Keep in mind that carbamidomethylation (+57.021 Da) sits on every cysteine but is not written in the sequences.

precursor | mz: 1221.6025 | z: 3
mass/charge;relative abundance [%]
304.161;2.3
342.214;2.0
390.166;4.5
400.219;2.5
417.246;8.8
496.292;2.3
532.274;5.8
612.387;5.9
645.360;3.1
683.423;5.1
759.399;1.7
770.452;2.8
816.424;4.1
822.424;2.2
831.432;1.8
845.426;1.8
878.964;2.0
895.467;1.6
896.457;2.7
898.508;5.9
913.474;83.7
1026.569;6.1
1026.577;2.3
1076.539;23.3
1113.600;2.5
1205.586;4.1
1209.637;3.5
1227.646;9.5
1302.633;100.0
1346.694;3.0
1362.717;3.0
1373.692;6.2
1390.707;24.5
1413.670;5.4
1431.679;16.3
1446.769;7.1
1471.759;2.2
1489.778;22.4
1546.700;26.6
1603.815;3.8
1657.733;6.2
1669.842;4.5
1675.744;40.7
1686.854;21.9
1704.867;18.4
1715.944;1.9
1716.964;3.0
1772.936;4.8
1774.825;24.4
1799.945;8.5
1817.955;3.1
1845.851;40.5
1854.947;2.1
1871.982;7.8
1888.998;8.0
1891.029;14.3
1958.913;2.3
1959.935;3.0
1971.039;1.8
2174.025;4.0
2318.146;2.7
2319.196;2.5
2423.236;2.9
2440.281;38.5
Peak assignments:
- y(2) +ER, 304.161
- y(3) +L, 417.246
- y(4) +D, 532.274
- y(5) +L, 645.360
- y(6) +N, 759.399
- y(7) +G, 816.424
- y(8) +P, 913.474
- y(9) +Y, 1076.539
- y(10) +E, 1205.586
- y(11) +P, 1302.633
- y(12) +E, 1431.679
- y(13) +D, 1546.700
- y(14) +E, 1675.744
- y(15) +V, 1774.825
- y(16) +A, 1845.851
- y(19) +NTI, 2174.025
- b(4), 342.214
- b(6) +K(carb)V, 612.387
- b(7) +A, 683.423
- b(8) +S, 770.452
- b(10) +GA, 898.508
- b(12) +GA, 1026.569
- b(13) +S, 1113.600
- b(14) +N, 1227.646
- b(15) +Y, 1390.707
- b(16) +V, 1489.778
- b(17) +N, 1603.815
- b(18) +T, 1704.867
- b(19) +I, 1817.955
- b(20) +A, 1888.998
- y(3)-17, 400.219
- y(8)-18, 895.467
- y(12)-18, 1413.670
- y(14)-18, 1657.733
- b(5)-17, 496.292
- b(14)-18, 1209.637
- b(15)-17, 1373.692
- b(16)-18, 1471.759
- b(18)-18, 1686.854
- b(19)-18, 1799.945
- b(21)-17, 1971.039
- a(15), 1362.717
- int. PEY, 390.166
Call: KGGVK(carb)VASGAGASNYVNTIAVEDEPEYPGNLDLER (0.90)
Elemental formula: C157H248N44O57; Theoretical neutral mass: 3661.7860 Da; Precursor error: -0.1 ppm; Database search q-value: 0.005; Stretches of unproven order: K1-V4, K5-V6, G9-A10, G11-A12, E34-R35

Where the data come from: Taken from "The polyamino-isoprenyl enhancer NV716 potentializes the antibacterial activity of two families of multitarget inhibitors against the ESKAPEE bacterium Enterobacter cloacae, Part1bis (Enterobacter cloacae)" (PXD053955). Sample origin: Enterobacter cloacae. Sample conditions: strain: ATCC 23355; material: cell lysate; extract: streptavidin enrichment of click-labelled proteins. The digestion used trypsin. Data acquired on Q Exactive Plus. These are deconvoluted peaks, so an ion of higher charge, the precursor included, can appear at its 1+ m/z.